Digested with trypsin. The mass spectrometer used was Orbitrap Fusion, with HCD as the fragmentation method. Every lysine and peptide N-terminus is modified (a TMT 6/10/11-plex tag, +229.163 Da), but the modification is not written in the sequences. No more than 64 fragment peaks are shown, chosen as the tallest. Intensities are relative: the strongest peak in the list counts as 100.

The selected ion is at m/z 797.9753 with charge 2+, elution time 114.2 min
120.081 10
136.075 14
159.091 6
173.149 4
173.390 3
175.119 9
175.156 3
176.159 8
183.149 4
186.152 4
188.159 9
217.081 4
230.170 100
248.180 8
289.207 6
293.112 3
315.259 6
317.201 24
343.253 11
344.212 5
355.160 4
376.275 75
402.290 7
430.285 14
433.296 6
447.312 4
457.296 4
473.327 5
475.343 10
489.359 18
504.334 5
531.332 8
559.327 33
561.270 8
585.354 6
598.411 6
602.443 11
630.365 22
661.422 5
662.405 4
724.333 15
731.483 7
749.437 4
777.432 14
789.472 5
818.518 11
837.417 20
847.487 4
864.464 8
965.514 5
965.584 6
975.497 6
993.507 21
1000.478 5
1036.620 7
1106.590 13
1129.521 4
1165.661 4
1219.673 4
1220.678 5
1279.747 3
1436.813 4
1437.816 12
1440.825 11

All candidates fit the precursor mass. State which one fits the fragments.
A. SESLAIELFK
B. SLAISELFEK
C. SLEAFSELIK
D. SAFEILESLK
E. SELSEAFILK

Select C (SLEAFSELIK).

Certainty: 99%
Peaks accounted for: {"376.275": "y1", "489.359": "y2", "602.443": "y3", "731.483": "y4", "818.518": "y5", "965.584": "y6", "1036.620": "y7", "1165.661": "y8", "317.201": "b1", "430.285": "b2", "559.327": "b3", "630.365": "b4", "777.432": "b5", "864.464": "b6", "993.507": "b7", "1106.590": "b8", "1219.673": "b9", "975.497": "b7-H2O", "289.207": "a1", "402.290": "a2", "531.332": "a3", "749.437": "a5", "965.514": "a7", "217.081": "internal SE", "120.081": "Imm-F", "230.170": "tag ion", "1220.678": "b9 isotope"}